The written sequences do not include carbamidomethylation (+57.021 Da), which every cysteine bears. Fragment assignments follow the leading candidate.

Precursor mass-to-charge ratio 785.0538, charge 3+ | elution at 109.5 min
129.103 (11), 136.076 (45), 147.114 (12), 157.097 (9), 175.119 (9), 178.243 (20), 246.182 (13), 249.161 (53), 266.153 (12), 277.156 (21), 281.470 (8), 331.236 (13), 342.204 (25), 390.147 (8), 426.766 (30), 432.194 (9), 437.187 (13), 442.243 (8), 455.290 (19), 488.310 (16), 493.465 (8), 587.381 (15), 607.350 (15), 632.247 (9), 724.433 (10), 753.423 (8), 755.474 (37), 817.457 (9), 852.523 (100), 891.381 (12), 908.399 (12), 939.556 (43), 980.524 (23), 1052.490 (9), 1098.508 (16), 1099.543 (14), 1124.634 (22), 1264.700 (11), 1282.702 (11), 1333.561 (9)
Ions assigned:
ion	m/z
y1	147.11
y2	246.18
y4	488.31
y5	587.38
y7	755.47
y8	852.52
y8(2+)	426.77
y9	939.56
y11	1124.63
y13	1282.70
b2	277.16
b3	437.19
b8	908.40
y1-H2O	129.10
y13-H2O	1264.70
b8-NH3	891.38
a2	249.16
int PPA	266.15
int VLE	342.20
int CSAA	390.15
int ICSA	432.19
int PPAVLE	607.35
imm Y	136.08
Sequences that fit:
#1 YICSAANQYGTGQSPPAVLEVK (almost certain, 99%)
Error: -1.0 ppm
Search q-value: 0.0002
From protein: Basement membrane proteoglycan (unc-52, Q06561)
Organism: Caenorhabditis elegans
Residues the ladder does not order: Y1-I2, S4-Q8, G10-T11, G12-Q13, P16-A17, L19-E20

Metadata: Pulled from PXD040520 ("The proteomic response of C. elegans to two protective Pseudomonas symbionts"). Organism: Caenorhabditis elegans. Conditions of this sample: material: whole body; genotype: wild type; treatment: Pseudomonas lurida MYb11; time: 12 h post L4 (young adult); medium: peptone-free medium plates. Protein digestion was performed with trypsin. The peptide ions were fragmented by HCD; the mass spectrometer was Orbitrap Fusion Lumos.